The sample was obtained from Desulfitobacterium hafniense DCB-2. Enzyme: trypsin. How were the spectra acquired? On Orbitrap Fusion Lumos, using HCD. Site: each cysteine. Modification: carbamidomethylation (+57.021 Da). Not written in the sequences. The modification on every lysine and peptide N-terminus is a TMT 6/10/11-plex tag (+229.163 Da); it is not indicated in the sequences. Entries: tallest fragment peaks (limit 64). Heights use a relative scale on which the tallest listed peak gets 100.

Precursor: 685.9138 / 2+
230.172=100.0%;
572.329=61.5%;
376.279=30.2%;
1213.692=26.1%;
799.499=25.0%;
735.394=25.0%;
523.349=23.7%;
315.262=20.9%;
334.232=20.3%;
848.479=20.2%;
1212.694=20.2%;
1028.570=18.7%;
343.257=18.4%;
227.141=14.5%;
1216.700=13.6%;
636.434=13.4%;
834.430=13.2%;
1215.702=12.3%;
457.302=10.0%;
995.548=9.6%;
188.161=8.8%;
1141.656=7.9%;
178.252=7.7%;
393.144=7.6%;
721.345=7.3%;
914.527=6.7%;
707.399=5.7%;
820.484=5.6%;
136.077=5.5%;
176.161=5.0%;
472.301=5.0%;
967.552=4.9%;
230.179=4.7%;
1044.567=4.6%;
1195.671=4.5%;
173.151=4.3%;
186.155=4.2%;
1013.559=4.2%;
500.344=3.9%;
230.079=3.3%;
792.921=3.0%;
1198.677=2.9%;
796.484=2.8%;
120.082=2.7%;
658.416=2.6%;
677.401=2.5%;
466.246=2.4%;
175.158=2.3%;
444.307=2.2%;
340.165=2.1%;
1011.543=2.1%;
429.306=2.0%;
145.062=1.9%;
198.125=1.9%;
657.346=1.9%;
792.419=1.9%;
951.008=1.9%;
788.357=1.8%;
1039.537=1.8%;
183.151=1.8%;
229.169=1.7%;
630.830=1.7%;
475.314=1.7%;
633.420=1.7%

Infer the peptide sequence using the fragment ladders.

A neutral mass of 1369.813 Da follows from the precursor at m/z 685.9138 with charge 2+.

We read the y series from the C-terminus, starting from water plus a proton (19.018):
y1 376.279: +357.261 = K(+229.16)
y2 523.349: +147.070 = F
y3 636.434: +113.085 = L/I
y4 799.499: +163.065 = Y
y5 914.527: +115.028 = D
y6 1028.570: +114.043 = N
Step from the final y ion to the whole peptide (MH+): 342.25 = L/I with the terminal +229.16

b ions, from the N-terminus, starting at a proton (1.007):
b1 343.257: +342.250 = L/I with the terminal +229.16
b2 457.302: +114.045 = N
b3 572.329: +115.027 = D
b4 735.394: +163.065 = Y
b5 848.479: +113.085 = L/I
b6 995.548: +147.069 = F
What remains between the final b ion and the whole peptide (MH+, less water)? 357.26 = K(+229.16)

The peptide assignment is INDYLFK, for which the calculated mass is 1369.801 Da. These steps cannot tell L from I.

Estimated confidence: confident
Identified fragments:
120.082: imm F
136.077: imm Y
230.079: int. ND
230.172: whole tag
315.262: a1
343.257: b1
376.279: y1
393.144: int. NDY
429.306: a2
457.302: b2
523.349: y2
572.329: b3
636.434: y3
677.401: precursor-17^2
707.399: a4
735.394: b4
799.499: y4
820.484: a5
848.479: b5
914.527: y5
967.552: a6
995.548: b6
1011.543: y6-17
1028.570: y6